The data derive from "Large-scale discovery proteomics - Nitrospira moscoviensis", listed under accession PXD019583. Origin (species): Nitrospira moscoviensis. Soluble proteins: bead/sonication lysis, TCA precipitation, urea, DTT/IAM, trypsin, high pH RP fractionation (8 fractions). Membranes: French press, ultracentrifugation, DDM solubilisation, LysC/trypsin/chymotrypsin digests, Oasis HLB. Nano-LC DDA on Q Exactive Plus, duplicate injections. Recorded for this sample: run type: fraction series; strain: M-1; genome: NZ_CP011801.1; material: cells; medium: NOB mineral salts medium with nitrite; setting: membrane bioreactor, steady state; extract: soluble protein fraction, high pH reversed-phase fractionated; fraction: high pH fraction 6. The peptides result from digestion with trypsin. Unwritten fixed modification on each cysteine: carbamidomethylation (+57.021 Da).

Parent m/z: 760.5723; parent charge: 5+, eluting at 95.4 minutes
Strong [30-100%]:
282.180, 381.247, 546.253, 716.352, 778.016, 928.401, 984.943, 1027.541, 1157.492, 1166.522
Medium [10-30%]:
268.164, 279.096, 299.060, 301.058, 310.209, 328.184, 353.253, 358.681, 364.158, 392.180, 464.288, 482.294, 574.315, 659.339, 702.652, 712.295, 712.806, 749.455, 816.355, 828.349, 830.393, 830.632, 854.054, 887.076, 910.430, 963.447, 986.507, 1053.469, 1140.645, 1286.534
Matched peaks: y6 = 716.352, y6^2 = 358.681, y8 = 910.430, y10 = 1157.492, y11 = 1286.534, y12^2 = 712.295, y14^2 = 828.349, y16^2 = 928.401, y17^2 = 984.943, y18^2 = 1053.469, y18^3 = 702.652, y20^2 = 1166.522, y20^3 = 778.016, y21^3 = 816.355, y22^3 = 854.054, y23^3 = 887.076, b3 = 282.180, b4 = 381.247, b5 = 482.294, b8 = 749.455, b10 = 1027.541, b5-H2O = 464.288, a4 = 353.253, internal-PGL = 268.164, internal-YD = 279.096, internal-PLV = 310.209, internal-DLV = 328.184, internal-PEH = 364.158, internal-LYD = 392.180, internal-PGLYD = 546.253, internal-PGLYDL = 659.339
Call: APLVTPGLYDLVLDPEHLSLTMHESCGHPSELDR
Assignment confidence: 99%
Molecular formula: C166H260N44O54S2
Mass error: -3.7 ppm
Intensity explained: 86%
Backbone bonds with an ion: 18 of 33
Protein: TldD/PmbA family protein (NITMOv2_4831, A0A0K2GK14)
Protein positions: 229-262
Residues the ladder does not order: A1-L3, P6-L8, Y9-D10, P15-E16, S19-L20, T21-M22, S25-C26, G27-H28, P29-R34